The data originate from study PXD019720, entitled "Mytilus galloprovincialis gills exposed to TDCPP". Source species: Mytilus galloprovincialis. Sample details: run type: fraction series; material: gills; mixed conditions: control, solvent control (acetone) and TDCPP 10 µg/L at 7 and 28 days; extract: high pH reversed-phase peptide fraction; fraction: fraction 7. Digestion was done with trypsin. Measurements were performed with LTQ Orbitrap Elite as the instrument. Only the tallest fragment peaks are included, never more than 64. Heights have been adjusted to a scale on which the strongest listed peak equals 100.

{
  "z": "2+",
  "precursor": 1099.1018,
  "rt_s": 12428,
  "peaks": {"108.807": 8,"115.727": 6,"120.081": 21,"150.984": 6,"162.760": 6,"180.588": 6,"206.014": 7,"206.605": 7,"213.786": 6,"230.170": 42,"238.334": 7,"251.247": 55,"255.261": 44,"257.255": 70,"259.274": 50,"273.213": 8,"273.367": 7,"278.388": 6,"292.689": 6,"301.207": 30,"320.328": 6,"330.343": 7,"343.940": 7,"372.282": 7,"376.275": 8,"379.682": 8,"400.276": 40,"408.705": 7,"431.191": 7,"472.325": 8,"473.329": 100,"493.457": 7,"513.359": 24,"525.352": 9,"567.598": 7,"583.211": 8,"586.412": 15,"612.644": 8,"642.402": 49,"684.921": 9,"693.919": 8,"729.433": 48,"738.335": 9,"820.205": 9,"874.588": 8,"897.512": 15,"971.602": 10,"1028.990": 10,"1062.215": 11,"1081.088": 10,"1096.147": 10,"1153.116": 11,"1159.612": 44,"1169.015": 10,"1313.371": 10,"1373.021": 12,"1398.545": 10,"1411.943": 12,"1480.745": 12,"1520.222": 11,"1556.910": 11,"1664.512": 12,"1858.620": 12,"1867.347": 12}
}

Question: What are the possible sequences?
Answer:
- (tmt)-AVLESPAFDFSSMIPK(tmt) - 0.99

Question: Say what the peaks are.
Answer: 120.081: immonium F, 230.170: intact tag, 273.213: a1, 301.207: b1, 372.282: a2, 376.275: y1, 400.276: b2, 431.191: int(PAFD), 473.329: y2, 513.359: b3, 586.412: y3, 642.402: b4, 729.433: b5, 1159.612: b9, 1480.745: b12

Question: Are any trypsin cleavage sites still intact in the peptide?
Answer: It has none.

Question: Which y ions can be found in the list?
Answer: y1, y2 and y3.